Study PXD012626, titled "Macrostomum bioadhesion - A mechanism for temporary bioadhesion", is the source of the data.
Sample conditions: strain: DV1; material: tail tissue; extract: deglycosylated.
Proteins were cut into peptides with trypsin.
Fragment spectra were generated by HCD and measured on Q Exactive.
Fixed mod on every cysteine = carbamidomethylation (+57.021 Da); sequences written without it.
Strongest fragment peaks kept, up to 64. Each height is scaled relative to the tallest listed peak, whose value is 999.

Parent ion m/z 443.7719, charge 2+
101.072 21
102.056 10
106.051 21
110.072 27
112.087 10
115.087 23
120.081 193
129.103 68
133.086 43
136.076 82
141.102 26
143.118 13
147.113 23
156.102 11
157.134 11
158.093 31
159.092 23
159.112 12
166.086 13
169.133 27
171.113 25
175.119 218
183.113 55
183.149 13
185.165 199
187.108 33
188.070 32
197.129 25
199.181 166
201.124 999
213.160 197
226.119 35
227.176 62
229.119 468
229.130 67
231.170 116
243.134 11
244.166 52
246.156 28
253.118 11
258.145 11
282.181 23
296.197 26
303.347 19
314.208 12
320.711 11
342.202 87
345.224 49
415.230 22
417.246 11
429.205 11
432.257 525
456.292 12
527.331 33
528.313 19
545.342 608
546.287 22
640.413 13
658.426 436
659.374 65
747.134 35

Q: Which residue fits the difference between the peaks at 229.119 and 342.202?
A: That is a gap of 113.083, so it matches leucine or isoleucine (L/I) (residue mass 113.084).

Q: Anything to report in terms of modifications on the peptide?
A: No, none to report.

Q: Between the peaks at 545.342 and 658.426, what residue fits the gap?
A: Peak-to-peak difference 113.084; matches leucine or isoleucine (L/I), residue mass 113.084.

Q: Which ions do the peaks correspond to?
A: y1 at 175.119, y2 at 246.156, y3 at 345.224, y4 at 432.257, y5 at 545.342, y6 at 658.426, b2 at 229.119, b3 at 342.202, y1-NH3 at 158.093, y2-NH3 at 229.130, y4-NH3 at 415.230, y5-H2O at 527.331, y5-NH3 at 528.313, y6-H2O at 640.413, y6-H2O++ at 320.711, a2 at 201.124, a3 at 314.208, int VA-CO at 143.118, int SV-CO at 159.112, int VA at 171.113, int SV at 187.108, int LL-CO at 199.181, int LL at 227.176, int SVA at 258.145, immonium R-NH3 at 112.087

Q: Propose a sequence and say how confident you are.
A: DLLLSVAR
Estimated probability: 0.99

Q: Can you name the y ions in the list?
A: y1, y2, y3, y4, y5 and y6.